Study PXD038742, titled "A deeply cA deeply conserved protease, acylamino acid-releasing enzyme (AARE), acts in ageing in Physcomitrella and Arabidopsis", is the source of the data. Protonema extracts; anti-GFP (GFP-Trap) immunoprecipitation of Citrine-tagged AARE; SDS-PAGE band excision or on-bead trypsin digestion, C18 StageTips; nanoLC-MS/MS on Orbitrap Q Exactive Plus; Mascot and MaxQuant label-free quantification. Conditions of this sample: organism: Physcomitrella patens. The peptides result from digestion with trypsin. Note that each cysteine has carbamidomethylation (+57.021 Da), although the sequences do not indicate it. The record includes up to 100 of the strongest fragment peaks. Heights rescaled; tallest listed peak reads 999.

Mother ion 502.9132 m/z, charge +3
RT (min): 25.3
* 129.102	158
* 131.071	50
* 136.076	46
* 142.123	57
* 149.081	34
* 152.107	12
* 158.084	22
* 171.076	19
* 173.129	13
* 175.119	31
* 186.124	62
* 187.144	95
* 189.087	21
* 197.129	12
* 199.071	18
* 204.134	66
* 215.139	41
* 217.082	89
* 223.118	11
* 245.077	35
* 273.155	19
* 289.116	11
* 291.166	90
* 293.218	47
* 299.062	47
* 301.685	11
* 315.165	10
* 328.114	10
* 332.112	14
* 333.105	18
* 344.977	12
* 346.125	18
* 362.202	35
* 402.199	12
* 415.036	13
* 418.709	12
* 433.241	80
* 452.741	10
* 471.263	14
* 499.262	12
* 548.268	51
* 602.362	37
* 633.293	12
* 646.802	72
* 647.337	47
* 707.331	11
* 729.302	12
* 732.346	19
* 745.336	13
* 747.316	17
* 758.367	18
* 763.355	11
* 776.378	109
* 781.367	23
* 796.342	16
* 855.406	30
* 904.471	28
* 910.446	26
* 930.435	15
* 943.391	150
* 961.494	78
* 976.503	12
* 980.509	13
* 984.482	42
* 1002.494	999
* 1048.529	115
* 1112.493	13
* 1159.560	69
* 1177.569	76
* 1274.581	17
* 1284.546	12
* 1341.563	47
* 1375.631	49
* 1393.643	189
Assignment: ITDESGKEVDAASGK (0.99)
PTMs: none; Backbone bonds with an ion: 13 of 14; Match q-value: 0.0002; From protein: Uncharacterized protein (LOC112290105, A9T3A6); Observed mass: 1505.718 Da
Fragment annotation: y1-H2O = 129.102, y2-H2O = 186.124, a2 = 187.144, b2-H2O = 197.129, y2 = 204.134, b2 = 215.139, y3-H2O = 273.155, y3 = 291.166, y7-H2O++ = 315.165, int(TDE-H2O) = 328.114, int(TDE) = 346.125, y4 = 362.202, int(ESGK) = 402.199, y5 = 433.241, y9++ = 452.741, y6 = 548.268, y13++ = 646.802, y7 = 647.337, y8-H2O = 758.367, y8 = 776.378, y9 = 904.471, y10 = 961.494, y11 = 1048.529, y12-H2O = 1159.560, y12 = 1177.569, y13-H2O = 1274.581, y14-H2O = 1375.631, y14 = 1393.643